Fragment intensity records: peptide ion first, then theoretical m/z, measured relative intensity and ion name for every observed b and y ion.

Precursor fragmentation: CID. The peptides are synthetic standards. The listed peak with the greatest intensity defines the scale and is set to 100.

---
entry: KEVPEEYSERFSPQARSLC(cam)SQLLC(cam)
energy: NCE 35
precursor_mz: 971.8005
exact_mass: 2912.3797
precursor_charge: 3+
peaks:
  357.213: 3  # b3
  712.351: 2  # b6
  741.349: 1  # b12++
  833.906: 1  # y14++
  875.415: 14  # b7
  911.956: 12  # y15++
  962.447: 3  # b8
  1019.993: 1  # y17++
  1067.532: 2  # b18++
  1101.525: 7  # y18++
  1147.547: 2  # b19++
  1166.047: 6  # y19++
  1191.063: 3  # b20++
  1230.568: 3  # y20++
  1247.590: 2  # b10
  1255.092: 6  # b21++
  1279.094: 100  # y21++
  1311.635: 12  # b22++
  1328.628: 23  # y22++
  1368.177: 17  # b23++
  1393.150: 23  # y23++
  1394.659: 8  # b11
  1432.703: 1  # y12

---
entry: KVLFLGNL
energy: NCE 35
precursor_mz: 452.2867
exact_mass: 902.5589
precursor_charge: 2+
peaks:
  132.102: 4  # y1
  228.171: 10  # b2
  246.145: 9  # y2
  303.166: 52  # y3
  329.718: 1  # b6++
  341.255: 75  # b3
  386.739: 19  # b7++
  416.250: 51  # y4
  488.323: 56  # b4
  563.319: 81  # y5
  601.407: 100  # b5
  658.429: 14  # b6
  676.403: 21  # y6
  772.472: 44  # b7
  775.471: 1  # y7

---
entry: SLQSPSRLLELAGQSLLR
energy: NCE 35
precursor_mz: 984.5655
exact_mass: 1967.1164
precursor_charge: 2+
peaks:
  288.203: 2  # y2
  329.182: 2  # b3
  401.287: 4  # y3
  416.214: 2  # b4
  488.319: 9  # y4
  513.267: 2  # b5
  550.327: 2  # y10++
  556.309: 3  # b10++
  600.299: 1  # b6
  612.851: 3  # b11++
  616.378: 6  # y5
  648.370: 3  # b12++
  673.399: 27  # y6
  676.880: 4  # b13++
  684.920: 6  # y12++
  728.436: 7  # y13++
  740.910: 3  # b14++
  744.436: 28  # y7
  756.400: 16  # b7
  776.962: 27  # y14++
  784.426: 4  # b15++
  820.478: 22  # y15++
  857.520: 100  # y8
  869.484: 28  # b8
  897.510: 3  # b17++
  941.049: 6  # y17++
  986.563: 3  # y9
  1099.647: 33  # y10
  1111.611: 77  # b10
  1212.731: 40  # y11
  1224.695: 21  # b11
  1295.732: 25  # b12
  1352.753: 13  # b13
  1455.864: 4  # y13
  1480.812: 10  # b14
  1552.917: 1  # y14
  1567.844: 4  # b15
  1680.928: 5  # b16
  1768.008: 4  # y16
  1794.012: 25  # b17

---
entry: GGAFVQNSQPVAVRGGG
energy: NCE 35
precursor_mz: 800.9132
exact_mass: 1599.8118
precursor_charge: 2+
peaks:
  333.156: 6  # b4
  346.183: 24  # y4
  356.709: 1  # y8++
  420.738: 1  # y9++
  432.224: 13  # b5
  445.252: 21  # y5
  464.254: 1  # y10++
  516.289: 45  # y6
  521.275: 3  # y11++
  560.283: 12  # b6
  585.305: 5  # y12++
  615.357: 5  # y7
  634.839: 7  # y13++
  674.326: 7  # b7
  706.376: 39  # b14++
  708.373: 27  # y14++
  712.410: 100  # y8
  734.886: 9  # b15++
  743.892: 11  # y15++
  761.358: 10  # b8
  763.397: 43  # b16++
  772.402: 6  # y16++
  840.469: 11  # y9
  889.416: 34  # b9
  927.501: 16  # y10
  986.469: 3  # b10
  1041.544: 41  # y11
  1085.537: 21  # b11
  1156.575: 17  # b12
  1169.602: 27  # y12
  1255.643: 29  # b13
  1268.671: 10  # y13

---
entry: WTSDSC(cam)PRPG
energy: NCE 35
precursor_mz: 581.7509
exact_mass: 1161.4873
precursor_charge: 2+
peaks:
  173.092: 2  # y2
  288.134: 25  # b2
  329.193: 4  # y3
  337.158: 1  # y6++
  394.671: 1  # y7++
  426.246: 57  # y4
  438.187: 2  # y8++
  488.711: 9  # y9++
  490.193: 10  # b4
  495.709: 5  # b8++
  544.235: 8  # b9++
  586.277: 4  # y5
  673.309: 24  # y6
  737.256: 9  # b6
  788.336: 11  # y7
  875.368: 100  # y8
  976.415: 15  # y9
  990.410: 12  # b8

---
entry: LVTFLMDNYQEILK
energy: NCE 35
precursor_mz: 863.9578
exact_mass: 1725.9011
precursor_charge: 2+
peaks:
  260.197: 8  # y2
  314.207: 4  # b3
  373.281: 13  # y3
  461.276: 8  # b4
  502.324: 29  # y4
  511.761: 2  # y8++
  574.360: 26  # b5
  577.282: 2  # y9++
  630.382: 22  # y5
  633.824: 5  # y10++
  705.400: 24  # b6
  707.358: 16  # y11++
  757.882: 57  # y12++
  793.445: 19  # y6
  807.416: 2  # y13++
  820.427: 16  # b7
  907.488: 27  # y7
  934.470: 3  # b8
  1022.515: 83  # y8
  1097.534: 12  # b9
  1153.556: 100  # y9
  1225.592: 11  # b10
  1266.640: 35  # y10
  1354.635: 11  # b11
  1413.708: 11  # y11
  1467.719: 17  # b12
  1514.756: 7  # y12
  1580.803: 15  # b13

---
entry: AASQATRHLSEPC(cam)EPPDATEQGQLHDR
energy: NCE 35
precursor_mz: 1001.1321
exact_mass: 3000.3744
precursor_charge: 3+
peaks:
  412.212: 1  # b8++
  427.205: 4  # y3
  468.754: 2  # b9++
  512.270: 2  # b10++
  540.289: 4  # y4
  576.791: 6  # b11++
  577.781: 5  # y10++
  625.318: 3  # b12++
  635.295: 2  # y11++
  668.347: 3  # y5
  683.821: 6  # y12++
  686.358: 6  # b7
  705.333: 4  # b13++
  725.369: 11  # y6
  732.347: 100  # y13++
  769.854: 45  # b14++
  796.869: 1  # y14++
  818.381: 9  # b15++
  823.417: 7  # b8
  853.427: 9  # y7
  866.907: 2  # b16++
  924.421: 23  # b17++
  925.410: 80  # y16++
  936.501: 19  # b9
  959.939: 4  # b18++
  982.470: 7  # y8
  989.932: 6  # y17++
  1023.533: 8  # b10
  1033.448: 8  # y18++
  1074.984: 7  # b20++
  1083.518: 9  # y9
  1089.990: 1  # y19++
  1139.014: 6  # b21++
  1152.576: 70  # b11
  1154.555: 45  # y10
  1158.519: 5  # y20++
  1167.524: 1  # b22++
  1231.554: 5  # b23++
  1236.570: 3  # y21++
  1269.582: 4  # y11
  1288.096: 6  # b24++
  1322.612: 3  # y23++
  1366.635: 10  # y12
  1414.139: 4  # b26++
  1463.687: 29  # y13
  1465.676: 15  # y26++
  1538.702: 27  # b14
  1592.730: 2  # y14
  1847.834: 2  # b17
  1849.813: 2  # y16

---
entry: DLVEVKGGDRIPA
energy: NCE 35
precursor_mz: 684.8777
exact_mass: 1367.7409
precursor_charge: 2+
peaks:
  229.118: 27  # b2
  300.192: 3  # y3
  328.187: 27  # b3
  342.700: 3  # b6++
  343.185: 1  # y7++
  407.233: 8  # y8++
  456.293: 40  # y4
  457.229: 63  # b4
  521.288: 16  # y10++
  535.285: 21  # b10++
  556.298: 21  # b5
  571.320: 37  # y5
  591.828: 21  # b11++
  627.364: 61  # y12++
  628.341: 30  # y6
  640.354: 4  # b12++
  685.363: 11  # y7
  741.414: 8  # b7
  798.436: 3  # b8
  813.458: 100  # y8
  912.526: 46  # y9
  913.463: 35  # b9
  1041.569: 26  # y10
  1069.564: 7  # b10
  1140.637: 4  # y11
  1182.648: 53  # b11

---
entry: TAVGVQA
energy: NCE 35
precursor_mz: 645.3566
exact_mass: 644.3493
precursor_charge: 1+
peaks:
  218.114: 11  # y2
  272.160: 4  # b3
  317.182: 5  # y3
  329.182: 17  # b4
  374.203: 14  # y4
  428.250: 100  # b5
  473.272: 61  # y5
  544.309: 1  # y6
  556.309: 64  # b6

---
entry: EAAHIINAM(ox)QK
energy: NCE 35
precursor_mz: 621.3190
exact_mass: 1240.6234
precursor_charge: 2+
peaks:
  261.637: 2  # b5++
  275.171: 2  # y2
  409.183: 27  # b4
  410.719: 5  # b8++
  422.207: 7  # y3
  484.237: 7  # b9++
  485.761: 84  # y8++
  493.244: 16  # y4
  521.279: 30  # y9++
  522.267: 57  # b5
  548.266: 9  # b10++
  556.798: 41  # y10++
  607.287: 73  # y5
  635.351: 16  # b6
  720.371: 100  # y6
  749.394: 11  # b7
  820.431: 11  # b8
  833.455: 61  # y7
  967.467: 9  # b9
  970.514: 9  # y8
  1041.551: 2  # y9
  1095.525: 11  # b10

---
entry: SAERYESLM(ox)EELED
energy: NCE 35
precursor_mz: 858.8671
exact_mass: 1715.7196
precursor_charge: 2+
peaks:
  263.087: 2  # y2
  376.171: 8  # y3
  444.220: 4  # b4
  505.214: 4  # y4
  542.242: 2  # b9++
  606.764: 6  # b10++
  607.283: 7  # b5
  634.257: 9  # y5
  671.285: 32  # b11++
  727.827: 38  # b12++
  736.326: 53  # b6
  779.833: 4  # y12++
  781.292: 25  # y6
  792.348: 100  # b13++
  815.351: 10  # y13++
  823.358: 15  # b7
  894.376: 5  # y7
  936.442: 50  # b8
  981.408: 16  # y8
  1083.478: 36  # b9
  1110.451: 3  # y9
  1212.520: 17  # b10
  1273.514: 4  # y10
  1341.563: 31  # b11
  1454.647: 30  # b12

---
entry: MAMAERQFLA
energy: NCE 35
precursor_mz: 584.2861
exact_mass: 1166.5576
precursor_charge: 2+
peaks:
  203.085: 6  # b2
  334.125: 3  # b3
  350.207: 2  # y3
  405.162: 2  # b4
  409.686: 1  # b7++
  478.266: 2  # y4
  483.247: 31  # y8++
  518.766: 3  # y9++
  534.205: 3  # b5
  539.762: 100  # b9++
  634.367: 4  # y5
  690.306: 3  # b6
  763.410: 7  # y6
  818.365: 7  # b7
  834.447: 10  # y7
  965.433: 30  # b8
  1036.524: 2  # y9

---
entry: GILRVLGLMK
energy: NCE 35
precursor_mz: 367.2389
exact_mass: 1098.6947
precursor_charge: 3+
peaks:
  171.113: 11  # b2
  270.187: 2  # b5++
  281.175: 2  # y5++
  326.729: 14  # b6++
  355.240: 1  # b7++
  408.760: 4  # y7++
  440.298: 2  # b4
  448.259: 17  # y4
  465.302: 100  # y8++
  539.366: 3  # b5
  561.343: 2  # y5

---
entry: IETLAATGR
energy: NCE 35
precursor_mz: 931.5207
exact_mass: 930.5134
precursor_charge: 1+
peaks:
  333.188: 2  # y3
  344.182: 4  # b3
  404.225: 3  # y4
  475.262: 4  # y5
  528.303: 3  # b5
  588.346: 6  # y6
  599.340: 3  # b6
  689.394: 100  # y7
  700.388: 2  # b7
  757.409: 3  # b8
  818.437: 2  # y8